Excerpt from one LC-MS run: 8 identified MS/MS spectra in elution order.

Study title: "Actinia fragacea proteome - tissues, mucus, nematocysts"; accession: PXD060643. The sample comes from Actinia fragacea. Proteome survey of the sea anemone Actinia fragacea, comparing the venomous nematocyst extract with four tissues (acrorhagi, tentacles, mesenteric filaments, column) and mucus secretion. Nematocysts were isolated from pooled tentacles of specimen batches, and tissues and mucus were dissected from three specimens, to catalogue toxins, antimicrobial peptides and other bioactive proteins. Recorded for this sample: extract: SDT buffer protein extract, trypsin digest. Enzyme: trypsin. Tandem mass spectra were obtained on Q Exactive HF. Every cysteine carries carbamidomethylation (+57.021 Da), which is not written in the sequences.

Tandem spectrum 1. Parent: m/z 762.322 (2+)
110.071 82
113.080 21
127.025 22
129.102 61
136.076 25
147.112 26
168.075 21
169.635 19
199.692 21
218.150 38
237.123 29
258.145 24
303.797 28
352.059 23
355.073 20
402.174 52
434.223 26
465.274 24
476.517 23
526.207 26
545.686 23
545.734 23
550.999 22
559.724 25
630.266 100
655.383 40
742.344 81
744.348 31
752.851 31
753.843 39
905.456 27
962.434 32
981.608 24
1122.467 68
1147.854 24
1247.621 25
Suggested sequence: TYHCLDNGTDEAK [90%]
Formula: C62H94N18O25S
Calculated monoisotopic mass: 1522.6358 Da
Peak assignments:
| m/z | ion |
|---|---|
| 630.266 | y11++ |
| 110.071 | imm(H) |
| 1122.467 | y10+ |
| 129.102 | y1-H2O+ |
| 402.174 | b3+ |
| 218.150 | y2+ |
| 962.434 | y9+ |
| 237.123 | a2+ |
| 147.112 | y1+ |
| 526.207 | HCLD internal |
| 136.076 | imm(Y) |

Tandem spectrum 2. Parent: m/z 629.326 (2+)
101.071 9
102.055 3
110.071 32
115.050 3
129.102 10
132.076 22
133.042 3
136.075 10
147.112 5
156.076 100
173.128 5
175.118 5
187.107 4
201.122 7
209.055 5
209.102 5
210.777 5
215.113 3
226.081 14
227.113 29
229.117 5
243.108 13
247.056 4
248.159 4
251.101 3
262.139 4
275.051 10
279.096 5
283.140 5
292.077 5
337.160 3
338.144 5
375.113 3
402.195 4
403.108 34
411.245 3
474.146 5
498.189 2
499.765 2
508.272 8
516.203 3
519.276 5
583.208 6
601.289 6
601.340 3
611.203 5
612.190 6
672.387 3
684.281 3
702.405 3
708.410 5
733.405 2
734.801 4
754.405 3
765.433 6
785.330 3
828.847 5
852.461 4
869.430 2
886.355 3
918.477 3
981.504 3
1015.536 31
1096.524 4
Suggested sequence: NQPGQTISAVDK [99%]
Formula: C52H88N16O20
Calculated monoisotopic mass: 1256.6361 Da
Peak assignments:
| m/z | ion |
|---|---|
| 1015.536 | y10+ |
| 226.081 | b2-NH3+ |
| 243.108 | b2+ |
| 129.102 | y1-H2O+ |
| 101.071 | imm(Q) |
| 508.272 | y10++ |
| 147.112 | y1+ |
| 519.276 | y5+ |
| 262.139 | y2+ |
| 918.477 | y9+ |
| 215.113 | a2+ |
| 733.405 | y7+ |

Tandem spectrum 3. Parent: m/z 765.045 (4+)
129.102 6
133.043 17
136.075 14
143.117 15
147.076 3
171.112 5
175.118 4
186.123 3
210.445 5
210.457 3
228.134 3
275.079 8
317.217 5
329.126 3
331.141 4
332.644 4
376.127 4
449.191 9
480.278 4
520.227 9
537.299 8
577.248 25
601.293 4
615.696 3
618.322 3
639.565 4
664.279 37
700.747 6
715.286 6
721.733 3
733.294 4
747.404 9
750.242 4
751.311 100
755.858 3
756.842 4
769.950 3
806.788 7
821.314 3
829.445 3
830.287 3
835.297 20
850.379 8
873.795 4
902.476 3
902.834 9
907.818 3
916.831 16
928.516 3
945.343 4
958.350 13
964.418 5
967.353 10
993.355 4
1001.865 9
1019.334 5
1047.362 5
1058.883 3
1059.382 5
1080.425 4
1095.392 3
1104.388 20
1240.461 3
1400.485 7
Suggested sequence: AVCCSDHIHCCPNGYTCDVSSGACNR [99%]
Formula: C117H181N41O44S6
Calculated monoisotopic mass: 3056.1510 Da
Peak assignments:
| m/z | ion |
|---|---|
| 751.311 | y7+ |
| 664.279 | y6+ |
| 577.248 | y5+ |
| 1104.388 | b18++ |
| 133.043 | imm(C(cam)) |
| 143.117 | a2+ |
| 136.075 | imm(Y) |
| 958.350 | b16-NH3++ |
| 449.191 | y3+ |
| 520.227 | y4+ |
| 850.379 | y8+ |
| 275.079 | CN internal |
| 1400.485 | b11+ |
| 700.747 | b11++ |
| 171.112 | b2+ |
| 376.127 | SGAC internal |
| 331.141 | b3+ |
| 332.644 | y6++ |
| 175.118 | y1+ |
| 1080.425 | b9+ |
| 733.294 | y7-H2O+ |
| 1095.392 | b18-H2O++ |
| 1240.461 | b10+ |
| 830.287 | b7+ |
| 907.818 | b15-NH3++ |

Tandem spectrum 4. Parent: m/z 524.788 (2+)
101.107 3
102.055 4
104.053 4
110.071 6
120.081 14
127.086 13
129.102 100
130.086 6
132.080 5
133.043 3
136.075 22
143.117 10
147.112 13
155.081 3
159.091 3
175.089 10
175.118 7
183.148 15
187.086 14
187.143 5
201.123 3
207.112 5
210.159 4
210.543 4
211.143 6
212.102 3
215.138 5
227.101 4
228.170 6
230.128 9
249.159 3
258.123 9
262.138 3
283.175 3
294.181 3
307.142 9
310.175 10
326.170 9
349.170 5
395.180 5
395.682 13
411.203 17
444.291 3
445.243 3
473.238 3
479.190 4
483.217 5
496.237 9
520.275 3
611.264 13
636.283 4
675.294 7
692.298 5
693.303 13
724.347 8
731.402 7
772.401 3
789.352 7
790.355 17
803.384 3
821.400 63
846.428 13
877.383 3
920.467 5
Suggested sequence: KVPLDFSDK [99%]
Formula: C48H77N11O15
Calculated monoisotopic mass: 1047.5601 Da
Peak assignments:
| m/z | ion |
|---|---|
| 129.102 | y1-H2O+ |
| 821.400 | y7+ |
| 411.203 | y7++ |
| 120.081 | imm(F) |
| 147.112 | y1+ |
| 611.264 | y5+ |
| 496.237 | y4+ |
| 326.170 | PLD internal |
| 724.347 | y6+ |
| 675.294 | PLDFSD internal |
| 211.143 | b2-NH3+ |
| 130.086 | y1-NH3+ |
| 228.170 | b2+ |
| 349.170 | y3+ |
| 920.467 | y8+ |
| 210.159 | b2-H2O+ |
| 473.238 | PLDF internal |
| 803.384 | y7-H2O+ |
| 262.138 | y2+ |
| 101.107 | a1+ |

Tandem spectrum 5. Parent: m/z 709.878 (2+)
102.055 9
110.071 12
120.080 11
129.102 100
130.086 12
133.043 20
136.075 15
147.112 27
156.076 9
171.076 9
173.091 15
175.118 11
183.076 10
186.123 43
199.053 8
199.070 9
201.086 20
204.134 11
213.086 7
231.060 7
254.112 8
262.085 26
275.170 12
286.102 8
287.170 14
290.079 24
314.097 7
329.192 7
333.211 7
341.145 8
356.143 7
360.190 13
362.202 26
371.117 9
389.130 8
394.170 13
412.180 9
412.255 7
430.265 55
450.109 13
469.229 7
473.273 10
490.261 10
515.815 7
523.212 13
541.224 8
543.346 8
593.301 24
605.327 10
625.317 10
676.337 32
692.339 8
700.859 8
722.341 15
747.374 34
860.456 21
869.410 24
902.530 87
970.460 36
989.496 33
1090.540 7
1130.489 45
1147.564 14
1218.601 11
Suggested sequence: DDTGKPYVLPSVK [99%]
Formula: C64H103N15O21
Calculated monoisotopic mass: 1417.7453 Da
Peak assignments:
| m/z | ion |
|---|---|
| 129.102 | y1-H2O+ |
| 902.530 | y8+ |
| 430.265 | y4+ |
| 989.496 | b9+ |
| 147.112 | y1+ |
| 136.075 | imm(Y) |
| 287.170 | TGK internal |
| 360.190 | PYV internal |
| 130.086 | y1-NH3+ |
| 473.273 | PYVL internal |
| 371.117 | b4-H2O+ |
| 389.130 | b4+ |
| 543.346 | y5+ |
| 231.060 | b2+ |
| 515.815 | y9++ |
| 314.097 | b3-H2O+ |
| 333.211 | y3+ |
| 412.255 | y4-H2O+ |
Probably co-isolated: EAAGTELAWQSAGK (2+, m/z 709.85): b2+ 201.086, y2+ 204.134, y3+ 275.170, y4+ 362.202, y5+ 490.261, y6+ 676.337, y7+ 747.374, y8+ 860.456, y11+ 1147.564, y12+ 1218.601

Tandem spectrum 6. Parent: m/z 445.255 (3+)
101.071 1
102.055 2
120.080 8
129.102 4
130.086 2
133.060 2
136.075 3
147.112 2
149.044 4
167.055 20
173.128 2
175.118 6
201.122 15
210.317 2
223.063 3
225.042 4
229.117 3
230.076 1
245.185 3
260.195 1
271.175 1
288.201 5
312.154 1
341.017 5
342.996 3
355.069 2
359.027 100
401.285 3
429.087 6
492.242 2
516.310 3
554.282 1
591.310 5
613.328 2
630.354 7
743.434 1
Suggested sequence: KAYEVLNDILR [99%]
Formula: C60H100N16O18
Calculated monoisotopic mass: 1332.7402 Da
Peak assignments:
| m/z | ion |
|---|---|
| 630.354 | y5+ |
| 175.118 | y1+ |
| 288.201 | y2+ |
| 591.310 | b5+ |
| 401.285 | y3+ |
| 516.310 | y4+ |
| 136.075 | imm(Y) |
| 492.242 | b4+ |
| 613.328 | y5-NH3+ |
| 102.055 | imm(E) |
| 743.434 | y6+ |
| 271.175 | y2-NH3+ |

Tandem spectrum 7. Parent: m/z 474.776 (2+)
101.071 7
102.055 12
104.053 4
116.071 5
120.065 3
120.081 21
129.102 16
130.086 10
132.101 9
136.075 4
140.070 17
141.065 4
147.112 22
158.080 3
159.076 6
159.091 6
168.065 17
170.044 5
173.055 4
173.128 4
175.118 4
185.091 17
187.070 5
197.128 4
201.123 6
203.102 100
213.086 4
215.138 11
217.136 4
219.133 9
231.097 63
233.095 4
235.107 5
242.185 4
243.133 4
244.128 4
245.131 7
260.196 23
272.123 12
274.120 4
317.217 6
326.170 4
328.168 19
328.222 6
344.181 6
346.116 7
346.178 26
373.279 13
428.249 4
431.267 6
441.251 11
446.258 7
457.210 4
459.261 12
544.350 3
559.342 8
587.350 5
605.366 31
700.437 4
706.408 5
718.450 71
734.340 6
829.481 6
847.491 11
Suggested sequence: TELMTLLK [99%]
Formula: C42H77N9O13S
Calculated monoisotopic mass: 947.5362 Da
Peak assignments:
| m/z | ion |
|---|---|
| 203.102 | a2+ |
| 718.450 | y6+ |
| 231.097 | b2+ |
| 605.366 | y5+ |
| 346.178 | LMT internal |
| 260.196 | y2+ |
| 147.112 | y1+ |
| 328.168 | LMT-H2O internal |
| 129.102 | y1-H2O+ |
| 373.279 | y3+ |
| 459.261 | LMTL internal |
| 102.055 | imm(E) |
| 847.491 | y7+ |
| 215.138 | TL internal |
| 130.086 | y1-NH3+ |
| 245.131 | LM internal |
| 344.181 | b3+ |
| 328.222 | TLL internal |
| 829.481 | y7-H2O+ |
| 587.350 | y5-H2O+ |
| 233.095 | MT internal |
| 217.136 | LM-CO internal |
| 242.185 | y2-H2O+ |
| 197.128 | TL-H2O internal |
| 104.053 | imm(M) |
| 700.437 | y6-H2O+ |
| 326.170 | b3-H2O+ |
| 213.086 | b2-H2O+ |
| 457.210 | b4-H2O+ |
| 243.133 | EL internal |
Probably co-isolated: EDFLEGLK (2+, m/z 475.75): y3+ 317.217, y4+ 446.258, y5+ 559.342, y6+ 706.408

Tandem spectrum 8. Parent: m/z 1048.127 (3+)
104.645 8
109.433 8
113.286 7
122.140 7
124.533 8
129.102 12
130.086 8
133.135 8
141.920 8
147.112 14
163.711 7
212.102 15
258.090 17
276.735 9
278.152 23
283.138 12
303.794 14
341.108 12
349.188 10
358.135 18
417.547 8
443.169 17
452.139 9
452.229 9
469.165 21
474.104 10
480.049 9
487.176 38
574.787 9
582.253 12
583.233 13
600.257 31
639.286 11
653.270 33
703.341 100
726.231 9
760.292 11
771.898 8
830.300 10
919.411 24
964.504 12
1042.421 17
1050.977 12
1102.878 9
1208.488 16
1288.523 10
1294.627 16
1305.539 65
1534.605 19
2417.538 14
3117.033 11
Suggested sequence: EDNQICPNAPVGLTVDNPCETDPEQAMK [90%]
Formula: C128H204N36O50S3
Calculated monoisotopic mass: 3141.3689 Da
Peak assignments:
| m/z | ion |
|---|---|
| 703.341 | y6+ |
| 1305.539 | y11+ |
| 487.176 | b4+ |
| 653.270 | y11++ |
| 600.257 | b5+ |
| 919.411 | y8+ |
| 278.152 | y2+ |
| 469.165 | b4-H2O+ |
| 1534.605 | y13+ |
| 358.135 | DNQ internal |
| 258.090 | CP internal |
| 1042.421 | b9+ |
| 443.169 | CPNA internal |
| 1208.488 | y10+ |
| 212.102 | PN internal |
| 147.112 | y1+ |
| 583.233 | b5-NH3+ |
| 582.253 | b5-H2O+ |
| 283.138 | PNA internal |
| 129.102 | y1-H2O+ |
| 341.108 | b3-H2O+ |
| 1050.977 | y19++ |
| 760.292 | b6+ |
| 1288.523 | y11-NH3+ |
| 349.188 | y3+ |
| 130.086 | y1-NH3+ |